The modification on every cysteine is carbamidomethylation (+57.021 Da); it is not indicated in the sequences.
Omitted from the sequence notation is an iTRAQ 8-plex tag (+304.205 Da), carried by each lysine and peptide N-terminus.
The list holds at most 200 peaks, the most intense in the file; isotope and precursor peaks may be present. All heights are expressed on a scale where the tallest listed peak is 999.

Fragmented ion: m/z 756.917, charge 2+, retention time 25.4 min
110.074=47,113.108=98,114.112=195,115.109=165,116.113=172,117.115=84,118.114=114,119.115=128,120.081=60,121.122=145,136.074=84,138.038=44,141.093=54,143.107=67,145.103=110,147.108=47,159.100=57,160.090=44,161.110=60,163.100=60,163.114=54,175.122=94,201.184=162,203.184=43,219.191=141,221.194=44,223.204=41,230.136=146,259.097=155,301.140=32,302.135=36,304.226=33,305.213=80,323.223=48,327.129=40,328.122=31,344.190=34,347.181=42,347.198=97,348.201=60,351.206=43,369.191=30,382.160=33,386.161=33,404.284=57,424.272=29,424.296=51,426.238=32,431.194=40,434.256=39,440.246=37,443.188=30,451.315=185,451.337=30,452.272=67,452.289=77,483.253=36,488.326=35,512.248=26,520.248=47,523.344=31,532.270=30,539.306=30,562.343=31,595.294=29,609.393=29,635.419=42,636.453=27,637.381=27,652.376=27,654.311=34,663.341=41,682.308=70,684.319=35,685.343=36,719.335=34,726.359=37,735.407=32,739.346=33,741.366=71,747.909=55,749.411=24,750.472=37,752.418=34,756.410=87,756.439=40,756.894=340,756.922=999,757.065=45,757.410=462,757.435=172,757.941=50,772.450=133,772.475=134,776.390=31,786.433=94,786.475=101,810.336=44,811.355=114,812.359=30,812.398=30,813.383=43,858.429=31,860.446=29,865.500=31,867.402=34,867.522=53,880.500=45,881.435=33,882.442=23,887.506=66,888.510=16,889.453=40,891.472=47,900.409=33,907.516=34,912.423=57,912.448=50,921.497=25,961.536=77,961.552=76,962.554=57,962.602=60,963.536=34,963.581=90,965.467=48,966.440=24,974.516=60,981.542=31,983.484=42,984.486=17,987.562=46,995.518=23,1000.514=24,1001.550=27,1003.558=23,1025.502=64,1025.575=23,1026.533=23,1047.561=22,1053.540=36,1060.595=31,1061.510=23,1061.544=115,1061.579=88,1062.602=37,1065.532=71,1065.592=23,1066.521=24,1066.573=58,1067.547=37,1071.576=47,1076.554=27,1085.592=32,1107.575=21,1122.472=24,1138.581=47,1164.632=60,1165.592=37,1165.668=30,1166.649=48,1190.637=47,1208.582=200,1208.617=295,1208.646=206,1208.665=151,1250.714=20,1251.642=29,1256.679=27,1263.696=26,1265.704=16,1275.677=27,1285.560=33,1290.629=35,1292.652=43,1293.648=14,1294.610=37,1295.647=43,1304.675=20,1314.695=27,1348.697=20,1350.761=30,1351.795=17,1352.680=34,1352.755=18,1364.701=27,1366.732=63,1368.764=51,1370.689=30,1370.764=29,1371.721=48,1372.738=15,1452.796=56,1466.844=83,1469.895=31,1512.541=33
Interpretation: FSSDGNILLSR, high, 90%
Formula: C59[13C]7H109N18[15N]O21 | Calculated mass: 1511.8251 Da | Backbone bonds with an ion: 7 of 10 | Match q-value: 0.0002 | Residues whose order the peaks leave open: G5-N6, L8-S10
Labelled peaks: reporter ion = 113.108; reporter ion = 114.112; reporter ion = 115.109; reporter ion = 116.113; reporter ion = 117.115; reporter ion = 118.114; reporter ion = 119.115; reporter ion = 121.122; y1 = 175.122; cleaved tag = 305.213; a1 = 424.296; b1 = 452.289; y4 = 488.326; b4 = 741.366; parent-H2O 2+ = 747.909; y7 = 772.475; y8 = 887.506; y8 iso1 = 888.510; b6 = 912.448; y9 = 974.516; b7 = 1025.502; y10 = 1061.544

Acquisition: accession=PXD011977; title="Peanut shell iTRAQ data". The sample was prepared from Arachis hypogaea. Digest: trypsin. The mass spectrometer used for acquisition was TripleTOF 5600.